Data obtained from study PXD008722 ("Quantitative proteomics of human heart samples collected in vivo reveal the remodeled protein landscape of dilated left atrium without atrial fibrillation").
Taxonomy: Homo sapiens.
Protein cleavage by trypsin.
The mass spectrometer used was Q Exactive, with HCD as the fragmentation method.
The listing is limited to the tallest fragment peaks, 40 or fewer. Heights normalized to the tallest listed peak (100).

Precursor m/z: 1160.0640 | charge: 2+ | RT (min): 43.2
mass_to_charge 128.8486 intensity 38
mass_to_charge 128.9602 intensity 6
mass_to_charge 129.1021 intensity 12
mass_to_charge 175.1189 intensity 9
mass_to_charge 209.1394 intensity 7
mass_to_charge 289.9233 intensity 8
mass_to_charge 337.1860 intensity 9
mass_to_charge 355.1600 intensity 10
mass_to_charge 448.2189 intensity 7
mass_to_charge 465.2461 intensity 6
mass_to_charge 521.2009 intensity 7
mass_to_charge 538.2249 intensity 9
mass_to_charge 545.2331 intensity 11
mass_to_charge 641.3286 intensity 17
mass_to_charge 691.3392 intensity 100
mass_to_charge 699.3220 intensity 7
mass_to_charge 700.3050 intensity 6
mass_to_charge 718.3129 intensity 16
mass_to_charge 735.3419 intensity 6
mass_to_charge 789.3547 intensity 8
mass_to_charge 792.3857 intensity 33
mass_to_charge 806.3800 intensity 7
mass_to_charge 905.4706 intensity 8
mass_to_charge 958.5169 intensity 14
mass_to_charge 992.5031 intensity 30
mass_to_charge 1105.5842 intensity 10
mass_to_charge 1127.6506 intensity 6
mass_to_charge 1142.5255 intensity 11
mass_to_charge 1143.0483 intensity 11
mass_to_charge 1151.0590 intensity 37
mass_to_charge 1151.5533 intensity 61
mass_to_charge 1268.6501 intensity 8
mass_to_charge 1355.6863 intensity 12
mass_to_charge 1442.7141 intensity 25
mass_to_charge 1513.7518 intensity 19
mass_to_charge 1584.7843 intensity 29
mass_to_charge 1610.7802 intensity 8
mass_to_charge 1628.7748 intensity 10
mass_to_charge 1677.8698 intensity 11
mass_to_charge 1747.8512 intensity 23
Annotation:
- y_2, 337.1860
- y_3, 465.2461
- y_5, 691.3392
- y_6, 792.3857
- y_7, 905.4706
- y_8, 992.5031
- y_9, 1105.5842
- y_10, 1268.6501
- y_11, 1355.6863
- y_12, 1442.7141
- y_13, 1513.7518
- y_14, 1584.7843
- y_15, 1747.8512
- b_6, 735.3419
- b_7, 806.3800
- b_15, 1628.7748
- y_1-H2O, 129.1021
- y_3-NH3, 448.2189
- b_6-NH3, 718.3129
- b_7-NH3, 789.3547
- b_13-NH3^2, 699.3220
- b_15-H2O, 1610.7802
- prec-H2O^2, 1151.0590
- prec-NH3^2, 1151.5533
- internal-PEQ, 355.1600
- internal-PEQW[Trp->Kynurenin], 545.2331
Putative peptide: QSNNKYAASSYLSLTPEQW[Trp->Kynurenin]K
Chance of being right: 0.90
Modifications: oxidation to kynurenine on W19
Formula: C102H155N27O35
Calculated monoisotopic mass: 2318.1179 Da
Backbone bonds with an ion: 13 of 19
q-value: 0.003